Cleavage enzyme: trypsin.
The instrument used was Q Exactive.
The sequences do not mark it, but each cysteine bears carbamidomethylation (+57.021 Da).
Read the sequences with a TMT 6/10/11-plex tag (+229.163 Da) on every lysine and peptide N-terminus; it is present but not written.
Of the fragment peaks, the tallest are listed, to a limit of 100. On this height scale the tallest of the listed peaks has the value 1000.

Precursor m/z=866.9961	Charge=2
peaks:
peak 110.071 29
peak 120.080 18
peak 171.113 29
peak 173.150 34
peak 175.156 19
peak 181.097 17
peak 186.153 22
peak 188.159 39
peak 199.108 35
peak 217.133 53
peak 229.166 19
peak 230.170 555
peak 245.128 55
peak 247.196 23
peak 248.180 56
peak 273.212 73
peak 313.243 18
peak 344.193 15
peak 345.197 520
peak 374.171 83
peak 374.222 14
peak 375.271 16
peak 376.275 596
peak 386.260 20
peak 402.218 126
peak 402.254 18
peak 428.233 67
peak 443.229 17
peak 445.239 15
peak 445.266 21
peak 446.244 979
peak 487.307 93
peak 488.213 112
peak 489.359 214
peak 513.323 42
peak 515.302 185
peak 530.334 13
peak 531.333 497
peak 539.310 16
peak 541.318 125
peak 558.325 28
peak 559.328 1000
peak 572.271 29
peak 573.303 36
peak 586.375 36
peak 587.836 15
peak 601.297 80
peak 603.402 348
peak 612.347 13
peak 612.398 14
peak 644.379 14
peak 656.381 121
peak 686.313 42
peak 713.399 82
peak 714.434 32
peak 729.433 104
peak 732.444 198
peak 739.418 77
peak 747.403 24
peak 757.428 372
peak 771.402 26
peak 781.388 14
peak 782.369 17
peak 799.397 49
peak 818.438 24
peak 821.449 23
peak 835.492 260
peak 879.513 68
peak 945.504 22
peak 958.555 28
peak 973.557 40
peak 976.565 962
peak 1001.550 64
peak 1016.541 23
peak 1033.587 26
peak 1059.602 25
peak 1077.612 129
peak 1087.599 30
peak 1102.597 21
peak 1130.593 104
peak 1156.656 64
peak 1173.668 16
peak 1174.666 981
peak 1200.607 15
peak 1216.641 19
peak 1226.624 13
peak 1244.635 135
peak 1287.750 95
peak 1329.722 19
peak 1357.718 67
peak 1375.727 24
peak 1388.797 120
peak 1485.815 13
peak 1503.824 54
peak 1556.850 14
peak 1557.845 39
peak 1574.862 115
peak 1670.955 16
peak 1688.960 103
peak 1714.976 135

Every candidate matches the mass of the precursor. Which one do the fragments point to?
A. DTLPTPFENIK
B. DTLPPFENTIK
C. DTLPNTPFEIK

The answer is DTLPTPFENIK, option A. Per candidate, the matched b and y ions number 22 for A, 15 for B and 15 for C.

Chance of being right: 99%
Fragment ions: b3 at 559.33; y8 at 1174.67; b2 at 446.24; y6 at 976.57; y1 at 376.28; cleaved tag at 230.17; b1 at 345.20; a3 at 531.33; b5 at 757.43; y3 at 603.40; y2 at 489.36; y4 at 732.44; b9 at 1244.64; y7 at 1077.61; b3-H2O at 541.32; b4 at 656.38; y10 at 1388.80; int PFEN at 488.21; b8 at 1130.59; a5 at 729.43; y9 at 1287.75; int PFE at 374.17; int PFENI at 601.30; b5-H2O at 739.42; y5 at 879.51; b2-H2O at 428.23; b10 at 1357.72; b7 at 1001.55; y8-H2O at 1156.66; int PF at 245.13; int PF-CO at 217.13; int PTPFEN at 686.31; a7 at 973.56; y3-NH3 at 586.38; int PT at 199.11; y4-H2O at 714.43; int PT-CO at 171.11; int PTPFE at 572.27; y6-H2O at 958.56; y7-H2O at 1059.60; a8 at 1102.60; a9 at 1216.64; a10 at 1329.72; imm F at 120.08; int PT-H2O at 181.10; int PTPF at 443.23; y7^2+ at 539.31; y8^2+ at 587.84; y9^2+ at 644.38; b9-H2O at 1226.62